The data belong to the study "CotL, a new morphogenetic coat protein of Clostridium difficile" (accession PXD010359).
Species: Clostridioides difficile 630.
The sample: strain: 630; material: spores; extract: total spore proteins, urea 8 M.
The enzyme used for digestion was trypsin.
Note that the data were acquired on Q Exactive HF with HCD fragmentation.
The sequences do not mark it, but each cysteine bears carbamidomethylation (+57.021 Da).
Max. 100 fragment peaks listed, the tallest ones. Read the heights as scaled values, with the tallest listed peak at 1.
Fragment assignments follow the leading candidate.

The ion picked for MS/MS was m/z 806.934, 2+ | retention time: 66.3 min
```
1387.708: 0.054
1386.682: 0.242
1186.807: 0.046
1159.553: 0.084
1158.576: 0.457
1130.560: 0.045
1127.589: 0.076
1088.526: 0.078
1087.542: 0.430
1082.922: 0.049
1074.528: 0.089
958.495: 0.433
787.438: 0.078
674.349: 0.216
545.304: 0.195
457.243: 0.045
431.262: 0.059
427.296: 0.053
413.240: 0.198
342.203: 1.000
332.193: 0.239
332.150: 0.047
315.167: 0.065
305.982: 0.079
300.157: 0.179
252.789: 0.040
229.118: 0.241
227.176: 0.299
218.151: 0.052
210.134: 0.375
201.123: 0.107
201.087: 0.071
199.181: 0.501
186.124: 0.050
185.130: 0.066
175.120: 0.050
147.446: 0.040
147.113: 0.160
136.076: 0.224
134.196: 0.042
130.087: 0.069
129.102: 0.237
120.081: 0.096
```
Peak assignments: y1 = 147.113, y2 = 218.151, y3 = 332.193, y4 = 431.262, y5 = 545.304, y6 = 674.349, y7 = 787.438, y9 = 958.495, y10 = 1087.542, y11 = 1158.576, y13 = 1386.682, b2 = 227.176, b3 = 342.203, y1-H2O = 129.102, y1-NH3 = 130.087, y2-NH3 = 201.123, y3-NH3 = 315.167, a2 = 199.181, int LA = 185.130, int AE = 201.087, int LD = 229.118, int DLA = 300.157, int LDLA = 413.240
Candidates, best first: {"ILDLAEGNLENVNAK": "99%"}
Modifications: none
Molecular formula: C69H117N19O25
Matched intensity: 77%
Cleavages seen: 12 of 14
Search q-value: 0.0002
Protein: Glucokinase, ROK family (CD630_24590, Q182E6)
Position in protein: 205-219
Neutral mass: 1611.853 Da